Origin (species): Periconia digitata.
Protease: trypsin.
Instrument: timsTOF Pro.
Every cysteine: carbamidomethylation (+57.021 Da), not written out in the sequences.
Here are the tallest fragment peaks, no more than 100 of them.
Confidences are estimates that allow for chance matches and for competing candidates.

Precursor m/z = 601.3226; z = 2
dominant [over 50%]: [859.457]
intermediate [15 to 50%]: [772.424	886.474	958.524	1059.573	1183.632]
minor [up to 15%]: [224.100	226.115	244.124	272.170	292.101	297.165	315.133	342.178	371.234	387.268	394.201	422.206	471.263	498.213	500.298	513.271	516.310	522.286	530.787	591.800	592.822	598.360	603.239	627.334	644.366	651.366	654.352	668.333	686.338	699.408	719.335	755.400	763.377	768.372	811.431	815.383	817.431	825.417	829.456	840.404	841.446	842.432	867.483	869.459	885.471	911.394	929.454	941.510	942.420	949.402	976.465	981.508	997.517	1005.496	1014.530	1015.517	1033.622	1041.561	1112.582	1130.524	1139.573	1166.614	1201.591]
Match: AATVSQQEIVR
Certainty: 99%
PTMs: none; Intensity explained: 58%; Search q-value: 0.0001; Protein: Cytoskeleton assembly control protein (PDIGIT_LOCUS8702, A0A9W4UFQ7); Residues the ladder does not order: I9-R11
Ions assigned: 859.46 -> y7, 958.52 -> y8, 1059.57 -> y9, 772.42 -> y6, 644.37 -> y5, 1041.56 -> y9-H2O, 842.43 -> y7-NH3, 516.31 -> y4, 755.40 -> y6-NH3, 815.38 -> b8, 841.45 -> y7-H2O, 387.27 -> y3, 668.33 -> b7-H2O, 226.12 -> b3-H2O, 244.12 -> b3, 686.34 -> b7
Probable second peptide in the scan: GQEGETVQVPR, 2+, precursor 600.30. Ions: 272.17 -> y2, 371.23 -> y3, 598.36 -> y5, 699.41 -> y6, 885.47 -> y8